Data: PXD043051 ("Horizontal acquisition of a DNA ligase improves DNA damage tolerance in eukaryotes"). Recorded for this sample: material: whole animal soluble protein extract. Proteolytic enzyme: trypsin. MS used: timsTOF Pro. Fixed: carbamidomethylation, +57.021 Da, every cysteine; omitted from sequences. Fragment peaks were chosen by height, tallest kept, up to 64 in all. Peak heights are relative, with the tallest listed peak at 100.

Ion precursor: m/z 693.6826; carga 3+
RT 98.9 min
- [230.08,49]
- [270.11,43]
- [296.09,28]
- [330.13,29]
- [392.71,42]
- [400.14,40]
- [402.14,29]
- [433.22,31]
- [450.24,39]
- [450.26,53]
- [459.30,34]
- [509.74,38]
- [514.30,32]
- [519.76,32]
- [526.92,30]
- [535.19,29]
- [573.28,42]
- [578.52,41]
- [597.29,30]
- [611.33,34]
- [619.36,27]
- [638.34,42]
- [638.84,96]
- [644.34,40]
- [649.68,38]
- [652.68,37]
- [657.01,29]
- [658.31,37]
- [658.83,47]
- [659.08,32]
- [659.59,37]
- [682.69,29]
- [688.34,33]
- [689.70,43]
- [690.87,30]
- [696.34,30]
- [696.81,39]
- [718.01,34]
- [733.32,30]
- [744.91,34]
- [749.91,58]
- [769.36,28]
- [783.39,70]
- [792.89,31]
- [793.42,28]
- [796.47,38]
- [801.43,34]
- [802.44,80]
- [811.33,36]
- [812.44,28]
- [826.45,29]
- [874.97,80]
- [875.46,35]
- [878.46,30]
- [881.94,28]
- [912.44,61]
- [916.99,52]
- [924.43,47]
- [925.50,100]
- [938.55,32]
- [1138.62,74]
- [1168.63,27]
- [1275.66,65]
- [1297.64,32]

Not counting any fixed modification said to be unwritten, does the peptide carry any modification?
The answer is no.

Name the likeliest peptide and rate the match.
* DNTFNVIHLIEWFQFR	secure, 99%

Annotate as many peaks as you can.
y14++ 925.50
y13++ 874.97
y8 1138.62
y5 783.39
y9 1275.66
y6 912.44
y14-NH3++ 916.99
b2 230.08
b8-NH3 924.43
y9++ 638.34
y3 450.24
y12++ 801.43
y3-NH3 433.22

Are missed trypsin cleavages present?
No site was missed.

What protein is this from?
dual-specificity kinase (XAT740_LOCUS4151, A0A813UL02, Adineta ricciae), residues 292 to 307 (not unique: other genes encoding it, 4).

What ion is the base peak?
The ion observed at m/z 925.50 is y14++. It represents the last 14 residues (TFNVIHLIEWFQFR), charge 2+.